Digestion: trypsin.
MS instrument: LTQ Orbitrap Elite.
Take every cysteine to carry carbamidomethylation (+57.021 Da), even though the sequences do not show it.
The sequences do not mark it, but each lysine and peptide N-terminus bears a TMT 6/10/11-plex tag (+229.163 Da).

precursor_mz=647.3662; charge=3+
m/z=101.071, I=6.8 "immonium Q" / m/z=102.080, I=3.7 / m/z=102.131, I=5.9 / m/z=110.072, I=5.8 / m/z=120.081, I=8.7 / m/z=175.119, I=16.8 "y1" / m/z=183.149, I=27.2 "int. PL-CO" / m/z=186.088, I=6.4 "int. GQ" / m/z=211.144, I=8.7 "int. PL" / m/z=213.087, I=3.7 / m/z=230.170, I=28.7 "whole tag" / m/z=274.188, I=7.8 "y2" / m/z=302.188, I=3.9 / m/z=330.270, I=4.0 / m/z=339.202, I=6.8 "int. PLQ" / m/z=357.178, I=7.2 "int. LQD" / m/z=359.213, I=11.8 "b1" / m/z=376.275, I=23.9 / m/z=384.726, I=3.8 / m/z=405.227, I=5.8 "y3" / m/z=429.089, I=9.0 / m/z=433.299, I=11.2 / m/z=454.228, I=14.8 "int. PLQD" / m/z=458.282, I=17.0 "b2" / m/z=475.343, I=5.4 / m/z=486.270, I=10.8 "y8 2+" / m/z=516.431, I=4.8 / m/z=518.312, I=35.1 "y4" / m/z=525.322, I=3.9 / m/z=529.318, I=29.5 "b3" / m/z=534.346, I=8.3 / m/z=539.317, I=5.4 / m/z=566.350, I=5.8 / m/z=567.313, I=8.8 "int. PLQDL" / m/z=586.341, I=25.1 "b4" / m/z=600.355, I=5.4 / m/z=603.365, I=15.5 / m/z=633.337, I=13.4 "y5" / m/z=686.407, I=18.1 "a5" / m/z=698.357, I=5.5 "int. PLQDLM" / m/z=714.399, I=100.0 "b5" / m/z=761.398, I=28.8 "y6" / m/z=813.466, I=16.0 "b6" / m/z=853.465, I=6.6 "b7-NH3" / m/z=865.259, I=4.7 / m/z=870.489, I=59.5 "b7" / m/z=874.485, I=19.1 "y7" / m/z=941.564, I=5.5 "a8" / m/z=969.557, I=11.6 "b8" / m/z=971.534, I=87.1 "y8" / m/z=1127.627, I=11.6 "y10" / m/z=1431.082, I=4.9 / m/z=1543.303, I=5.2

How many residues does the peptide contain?
16 residues.

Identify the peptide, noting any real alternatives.
EVAGQVGVPLQDLMVR
Match probability: 99%

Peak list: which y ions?
y1, y2, y3, y4, y5, y6, y7, y8 and y10.

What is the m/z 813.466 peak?
Assignment for m/z 813.466: b6, i.e. the first 6 residues (EVAGQV), charge 1+.

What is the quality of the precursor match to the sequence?
Theoretical m/z 647.3661; mass error +0.2 ppm.

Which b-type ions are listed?
b1, b2, b3, b4, b5, b6, b7 and b8.